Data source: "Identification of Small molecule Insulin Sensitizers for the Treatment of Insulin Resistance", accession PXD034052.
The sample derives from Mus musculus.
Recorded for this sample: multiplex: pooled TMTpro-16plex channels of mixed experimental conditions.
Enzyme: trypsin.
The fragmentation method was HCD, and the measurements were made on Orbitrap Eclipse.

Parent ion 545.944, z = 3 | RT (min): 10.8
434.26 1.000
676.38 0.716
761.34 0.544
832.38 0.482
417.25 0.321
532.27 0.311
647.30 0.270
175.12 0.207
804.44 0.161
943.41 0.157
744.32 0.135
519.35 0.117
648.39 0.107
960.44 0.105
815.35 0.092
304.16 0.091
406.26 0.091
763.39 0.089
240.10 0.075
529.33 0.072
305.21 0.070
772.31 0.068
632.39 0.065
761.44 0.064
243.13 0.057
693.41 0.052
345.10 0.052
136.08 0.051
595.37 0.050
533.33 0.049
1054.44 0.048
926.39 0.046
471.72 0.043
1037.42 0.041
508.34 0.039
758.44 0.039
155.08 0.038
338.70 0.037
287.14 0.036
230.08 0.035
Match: (+304.21)-ELEQANDDLER, 99%
Calculated monoisotopic mass: 1634.8072 Da; Intensity explained: 86%; Bond coverage: 9 of 10; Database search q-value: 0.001; Precursor neutral mass: 1634.810 Da; Order taken from the database: L2-E3
Identified fragments: 434.26 = b(1); 676.38 = b(3); 761.34 = y(6); 832.38 = y(7); 417.25 = y(3); 532.27 = y(4); 647.30 = y(5); 175.12 = y(1); 804.44 = b(4); 943.41 = y(8)-17; 744.32 = y(6)-17; 519.35 = a(2); 648.39 = a(3); 960.44 = y(8); 815.35 = y(7)-17; 304.16 = y(2); 406.26 = a(1); 529.33 = b(2)-18; 305.21 = whole tag; 243.13 = internal LE; 345.10 = internal NDD; 471.72 = y(8)-18^2; 287.14 = y(2)-17; 230.08 = internal ND